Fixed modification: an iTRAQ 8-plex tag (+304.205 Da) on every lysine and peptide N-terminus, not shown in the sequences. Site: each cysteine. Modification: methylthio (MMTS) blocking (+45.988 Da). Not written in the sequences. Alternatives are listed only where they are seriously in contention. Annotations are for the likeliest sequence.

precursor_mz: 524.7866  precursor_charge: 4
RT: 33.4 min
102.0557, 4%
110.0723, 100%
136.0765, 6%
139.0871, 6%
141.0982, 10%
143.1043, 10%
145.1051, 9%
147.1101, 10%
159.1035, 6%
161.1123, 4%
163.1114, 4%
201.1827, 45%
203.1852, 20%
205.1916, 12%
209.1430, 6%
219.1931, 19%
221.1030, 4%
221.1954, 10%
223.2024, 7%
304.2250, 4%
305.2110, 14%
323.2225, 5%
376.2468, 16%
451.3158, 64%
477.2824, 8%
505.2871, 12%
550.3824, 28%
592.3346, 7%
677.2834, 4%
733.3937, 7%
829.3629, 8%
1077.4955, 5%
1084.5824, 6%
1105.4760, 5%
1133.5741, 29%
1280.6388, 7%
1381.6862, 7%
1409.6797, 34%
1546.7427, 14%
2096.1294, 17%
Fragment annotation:
- y1, 451.3158
- y2, 550.3824
- b1, 376.2468
- b2, 505.2871
- b4, 733.3937
- b7, 1133.5741
- b8, 1280.6388
- b9, 1409.6797
- b10, 1546.7427
- a9, 1381.6862
- imm(E), 102.0557
- imm(H), 110.0723
- whole tag, 305.2110
Assignment: AELDREDFEHVK
Conf.: 99%
Other candidates: none
Modifications: only the fixed ones | Elemental formula: C78[13C]14H146N24[15N]2O29 | Theoretical neutral mass: 2095.1159 Da | Mass error: +0.6 ppm | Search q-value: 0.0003 | From protein: Cadherin-1 (CDH1, P12830) | Protein positions: 546-557

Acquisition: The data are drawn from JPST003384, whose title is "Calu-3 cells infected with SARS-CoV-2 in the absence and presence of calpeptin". Derived from Homo sapiens. Conditions of this sample: strain: Calu-3; material: cells. Proteins were subjected to digestion with trypsin. Spectra were acquired on TripleTOF 5600.